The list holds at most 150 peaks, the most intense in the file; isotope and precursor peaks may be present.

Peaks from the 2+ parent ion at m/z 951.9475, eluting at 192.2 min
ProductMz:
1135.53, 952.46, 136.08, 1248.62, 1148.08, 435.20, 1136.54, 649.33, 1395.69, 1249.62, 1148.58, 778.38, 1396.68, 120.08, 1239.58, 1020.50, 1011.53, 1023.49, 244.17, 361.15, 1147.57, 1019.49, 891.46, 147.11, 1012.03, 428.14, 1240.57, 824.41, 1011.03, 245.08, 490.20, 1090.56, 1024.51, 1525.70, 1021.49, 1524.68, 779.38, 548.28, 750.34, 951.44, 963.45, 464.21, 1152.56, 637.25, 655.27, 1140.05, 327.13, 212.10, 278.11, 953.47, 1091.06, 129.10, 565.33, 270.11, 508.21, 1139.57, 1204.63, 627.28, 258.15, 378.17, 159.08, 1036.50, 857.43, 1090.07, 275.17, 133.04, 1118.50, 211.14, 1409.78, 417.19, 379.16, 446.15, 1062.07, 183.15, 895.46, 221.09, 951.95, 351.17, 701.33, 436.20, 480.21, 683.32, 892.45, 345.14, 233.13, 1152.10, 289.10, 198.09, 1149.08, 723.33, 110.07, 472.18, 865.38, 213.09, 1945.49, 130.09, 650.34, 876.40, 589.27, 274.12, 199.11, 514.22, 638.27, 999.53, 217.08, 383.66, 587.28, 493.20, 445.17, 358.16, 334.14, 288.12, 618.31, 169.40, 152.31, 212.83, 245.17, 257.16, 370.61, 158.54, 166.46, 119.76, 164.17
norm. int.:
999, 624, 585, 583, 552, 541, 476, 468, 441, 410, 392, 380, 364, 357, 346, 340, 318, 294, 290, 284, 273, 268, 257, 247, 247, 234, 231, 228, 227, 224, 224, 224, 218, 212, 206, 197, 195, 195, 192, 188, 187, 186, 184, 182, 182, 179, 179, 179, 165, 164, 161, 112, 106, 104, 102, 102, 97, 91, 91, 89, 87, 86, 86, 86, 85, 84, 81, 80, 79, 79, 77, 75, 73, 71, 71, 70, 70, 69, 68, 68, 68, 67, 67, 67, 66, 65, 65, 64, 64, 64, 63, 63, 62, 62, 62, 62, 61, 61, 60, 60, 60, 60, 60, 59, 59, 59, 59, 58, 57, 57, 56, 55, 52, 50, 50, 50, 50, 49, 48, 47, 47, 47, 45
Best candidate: YGGTEFIDELETLC[+57.0215]QK
Confidence: almost certain
Close rivals: none
Modified residues: carbamidomethylation on C14
Intensity explained: 49%
Cleavages seen: 14 of 15
Residues whose order the peaks leave open: Y1-G2
Peak annotations: imm(F) 120.08, y1-H2O 129.10, y1-NH3 130.09, imm(C(cam)) 133.04, imm(Y) 136.08, y1 147.11, internal GT 159.08, internal DE-CO 217.08, b2 221.09, internal DE 245.08, y2-H2O 257.16, y2-NH3 258.15, internal GTE-H2O 270.11, internal LC[+57.0215] 274.12, y2 275.17, b3 278.11, internal GTE 288.12, internal C[+57.0215]Q 289.10, internal GGTE 345.14, a4 351.17, internal IDE 358.16, b4-H2O 361.15, internal TEF 378.17, b4 379.16, y3-H2O 417.19, y3 435.20, b5-H2O 490.20, b5 508.21, y4 548.28, a6 627.28, b6-H2O 637.25, y5 649.33, y5 13C 650.34, b6 655.27, b7-H2O 750.34, y6 778.38, y6 13C 779.38, b8-H2O 865.38, y7 891.46, precursor^2 951.95, y8 1020.50, y8 13C 1021.49, y9-NH3 1118.50, y9 1135.53, y9 13C 1136.54, y10 1248.62, y10 13C 1249.62, y11 1395.69

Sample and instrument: Sample species: Homo sapiens. MS2 fragmentation method: HCD.